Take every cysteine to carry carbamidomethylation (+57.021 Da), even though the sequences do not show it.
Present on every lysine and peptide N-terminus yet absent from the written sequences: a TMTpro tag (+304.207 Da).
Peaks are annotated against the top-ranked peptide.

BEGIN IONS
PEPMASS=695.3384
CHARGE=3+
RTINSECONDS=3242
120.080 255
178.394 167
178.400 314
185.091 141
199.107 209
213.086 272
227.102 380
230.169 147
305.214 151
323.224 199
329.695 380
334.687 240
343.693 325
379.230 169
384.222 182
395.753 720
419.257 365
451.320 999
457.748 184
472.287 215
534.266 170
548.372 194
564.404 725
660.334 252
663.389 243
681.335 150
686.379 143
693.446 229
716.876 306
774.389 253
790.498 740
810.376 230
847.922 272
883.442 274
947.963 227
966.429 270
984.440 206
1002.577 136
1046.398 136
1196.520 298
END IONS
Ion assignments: 451.32: y1, 564.40: y2, 693.45: y3, 790.50: y4, 395.75: y4++, 1002.58: y6, 534.27: b2-H3PO4, 681.34: b3-H3PO4, 810.38: b4-H3PO4, 984.44: b6-H3PO4, 1196.52: b8-H3PO4, 185.09: int(SP), 199.11: int(PE-CO), 213.09: int(PD), 227.10: int(PE), 120.08: imm(F), 305.21: cleaved tag
Peptide matches: {"S[+79.9663]CFESSPDPELK": 0.99}
PTMs: phosphorylation on S1
Monoisotopic mass: 2082.9830 Da
Mass error: +5.0 ppm
Matched intensity: 52%
Backbone bonds with an ion: 5 of 11
Protein match: Serine/arginine repetitive matrix protein 2 (SRRM2, Q9UQ35)
Residues: 871-882
Organism: Homo sapiens
Residues whose order the peaks leave open: S1-S6, P7-D8

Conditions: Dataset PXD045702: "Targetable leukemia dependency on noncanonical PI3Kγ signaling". The sample is from Homo sapiens. Protease: trypsin. Fragmentation by HCD; spectra measured on Orbitrap Fusion Lumos.